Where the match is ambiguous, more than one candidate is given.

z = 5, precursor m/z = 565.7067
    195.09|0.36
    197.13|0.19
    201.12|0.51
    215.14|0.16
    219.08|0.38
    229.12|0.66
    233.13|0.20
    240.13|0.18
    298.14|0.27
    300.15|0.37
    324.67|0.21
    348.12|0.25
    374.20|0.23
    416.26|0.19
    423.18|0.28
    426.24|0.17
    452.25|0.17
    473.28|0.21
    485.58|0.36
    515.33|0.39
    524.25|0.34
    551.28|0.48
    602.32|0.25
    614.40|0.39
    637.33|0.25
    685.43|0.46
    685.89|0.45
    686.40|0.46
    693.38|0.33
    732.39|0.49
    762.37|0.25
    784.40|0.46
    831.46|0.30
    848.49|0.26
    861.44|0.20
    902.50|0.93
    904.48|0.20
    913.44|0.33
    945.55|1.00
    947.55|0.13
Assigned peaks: 945.55 -> y8, 551.28 -> b5, 686.40 -> y12^2+i, 685.43 -> y6, 685.89 -> y12^2, 614.40 -> y5, 515.33 -> y4, 485.58 -> b14^3, 195.09 -> b2, 693.38 -> y19^3, 831.46 -> y7-17, 423.18 -> b4, 298.14 -> PAE internal, 848.49 -> y7, 602.32 -> b12^2, 374.20 -> b7^2, 473.28 -> y8^2, 324.67 -> b6^2, 197.13 -> PV internal, 416.26 -> y3, 426.24 -> PAEK internal, 215.14 -> LT internal
Peptide: HGPMKPVGLTNAHNPAEKPYAVVQLR
Confidence: high, 99%
Lower-ranked matches: none
Formula: C126H202N38O34S; Monoisotopic mass: 2823.4966 Da; Observed mass: 2823.497 Da; Stretches of unproven order: H1-G2, P3-M4, G8-A12, H13-N14, P15-K18, Q24-R26
Likely interfering peptide: M(+15.99)AEFIYGER, 2+, precursor 566.26. Ions: 219.08 -> b2, 348.12 -> b3, 524.25 -> y4, 637.33 -> y5, 784.40 -> y6, 913.44 -> y7

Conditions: Sample: Paracoccus denitrificans PD1222. Conditions of this sample: strain: PD1222; material: cells; time: mid-exponential phase; extract: SDS lysate, tryptic peptides (SP3). Proteolytic enzyme: trypsin. Mass spectrometer used: Q Exactive.